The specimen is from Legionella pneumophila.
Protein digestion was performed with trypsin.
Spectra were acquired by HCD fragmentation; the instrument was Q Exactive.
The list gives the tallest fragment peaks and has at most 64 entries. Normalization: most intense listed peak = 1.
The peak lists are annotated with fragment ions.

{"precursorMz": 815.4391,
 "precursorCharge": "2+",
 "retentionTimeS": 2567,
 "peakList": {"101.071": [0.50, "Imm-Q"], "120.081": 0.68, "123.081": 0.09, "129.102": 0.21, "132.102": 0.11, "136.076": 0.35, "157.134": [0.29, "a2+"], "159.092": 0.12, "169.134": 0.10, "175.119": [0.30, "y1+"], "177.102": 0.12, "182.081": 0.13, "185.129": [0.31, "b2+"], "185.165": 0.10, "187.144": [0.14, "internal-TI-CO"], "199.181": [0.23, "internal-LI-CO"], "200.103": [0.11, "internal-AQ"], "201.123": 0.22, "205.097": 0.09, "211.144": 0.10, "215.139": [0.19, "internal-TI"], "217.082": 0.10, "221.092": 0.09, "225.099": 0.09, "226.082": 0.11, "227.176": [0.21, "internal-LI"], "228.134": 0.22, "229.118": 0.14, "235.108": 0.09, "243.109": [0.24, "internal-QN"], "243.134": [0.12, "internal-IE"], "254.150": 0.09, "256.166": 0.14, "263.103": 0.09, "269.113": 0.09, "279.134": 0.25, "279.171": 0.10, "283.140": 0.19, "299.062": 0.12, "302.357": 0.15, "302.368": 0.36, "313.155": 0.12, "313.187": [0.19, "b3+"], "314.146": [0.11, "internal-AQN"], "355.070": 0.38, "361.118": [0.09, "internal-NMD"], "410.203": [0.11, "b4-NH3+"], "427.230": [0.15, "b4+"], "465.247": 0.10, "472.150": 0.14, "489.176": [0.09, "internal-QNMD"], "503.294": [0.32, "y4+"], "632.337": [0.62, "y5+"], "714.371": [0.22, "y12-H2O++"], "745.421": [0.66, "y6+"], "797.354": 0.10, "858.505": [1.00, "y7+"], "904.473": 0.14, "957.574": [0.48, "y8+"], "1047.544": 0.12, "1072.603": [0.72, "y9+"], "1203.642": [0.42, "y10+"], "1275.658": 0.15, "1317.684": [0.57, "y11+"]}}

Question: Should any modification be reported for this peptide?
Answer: None.

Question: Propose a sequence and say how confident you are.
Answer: IAQNMDVLIENTIR
Confidence: 99%

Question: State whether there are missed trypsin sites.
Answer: Zero missed sites.

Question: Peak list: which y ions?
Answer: y1, y4, y5, y6, y7, y8, y9, y10 and y11.

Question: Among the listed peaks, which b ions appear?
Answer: b2, b3 and b4.